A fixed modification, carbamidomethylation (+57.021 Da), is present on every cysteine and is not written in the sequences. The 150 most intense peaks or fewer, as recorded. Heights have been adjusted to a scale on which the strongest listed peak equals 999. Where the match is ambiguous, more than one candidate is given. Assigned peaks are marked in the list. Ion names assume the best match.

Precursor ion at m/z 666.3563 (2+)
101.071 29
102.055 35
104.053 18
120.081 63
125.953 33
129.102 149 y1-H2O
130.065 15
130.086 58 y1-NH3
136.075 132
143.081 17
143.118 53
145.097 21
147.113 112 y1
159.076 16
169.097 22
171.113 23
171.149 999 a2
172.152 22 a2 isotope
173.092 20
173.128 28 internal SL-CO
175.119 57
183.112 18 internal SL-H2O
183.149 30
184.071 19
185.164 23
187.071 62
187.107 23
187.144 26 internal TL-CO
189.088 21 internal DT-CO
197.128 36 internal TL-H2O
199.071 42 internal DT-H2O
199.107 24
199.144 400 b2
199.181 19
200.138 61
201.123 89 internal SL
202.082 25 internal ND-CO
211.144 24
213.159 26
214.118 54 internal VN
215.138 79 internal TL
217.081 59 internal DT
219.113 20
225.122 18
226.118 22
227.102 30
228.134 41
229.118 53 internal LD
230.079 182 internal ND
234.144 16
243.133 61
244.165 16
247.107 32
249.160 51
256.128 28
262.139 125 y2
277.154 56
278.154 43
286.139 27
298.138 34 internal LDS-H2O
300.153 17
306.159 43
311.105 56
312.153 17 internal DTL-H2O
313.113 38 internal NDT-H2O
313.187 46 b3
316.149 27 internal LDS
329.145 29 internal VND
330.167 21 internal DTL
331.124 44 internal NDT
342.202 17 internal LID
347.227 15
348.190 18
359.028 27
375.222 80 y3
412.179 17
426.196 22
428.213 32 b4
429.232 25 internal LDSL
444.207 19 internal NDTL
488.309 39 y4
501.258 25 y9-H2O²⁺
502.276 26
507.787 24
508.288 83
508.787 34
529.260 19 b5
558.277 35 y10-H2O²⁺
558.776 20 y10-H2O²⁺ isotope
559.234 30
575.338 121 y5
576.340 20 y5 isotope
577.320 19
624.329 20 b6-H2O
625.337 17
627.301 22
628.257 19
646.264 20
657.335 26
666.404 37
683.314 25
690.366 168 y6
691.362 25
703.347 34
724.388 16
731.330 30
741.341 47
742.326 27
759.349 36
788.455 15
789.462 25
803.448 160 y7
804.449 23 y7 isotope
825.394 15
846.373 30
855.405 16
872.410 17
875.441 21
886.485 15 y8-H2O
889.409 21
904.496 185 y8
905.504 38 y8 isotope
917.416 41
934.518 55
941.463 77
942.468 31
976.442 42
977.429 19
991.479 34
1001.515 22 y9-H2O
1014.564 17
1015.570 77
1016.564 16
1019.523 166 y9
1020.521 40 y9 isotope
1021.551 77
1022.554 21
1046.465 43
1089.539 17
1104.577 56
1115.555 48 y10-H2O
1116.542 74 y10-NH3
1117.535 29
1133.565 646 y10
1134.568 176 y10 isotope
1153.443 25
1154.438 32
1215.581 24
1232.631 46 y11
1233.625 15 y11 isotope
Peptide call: VVNDTLDSLIDK
ID confidence: 0.99
Modified residues: none; Calculated monoisotopic mass: 1330.6980 Da; Explained intensity: 63%; Bond coverage: 11 of 11; Residues whose order the peaks leave open: none

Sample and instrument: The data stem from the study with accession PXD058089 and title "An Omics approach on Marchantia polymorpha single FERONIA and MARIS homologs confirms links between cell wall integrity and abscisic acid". The sample originates from Marchantia polymorpha. Experimental condition: run type: fraction series; material: thallus with rhizoids; pooled conditions: Tak-1, Tak-2, Mpfer-1, Mpmri-1; extract: strong cation exchange fractionation; fraction: SCX fraction 5. The protease used was trypsin. Instrument = Q Exactive Plus; fragmentation = HCD.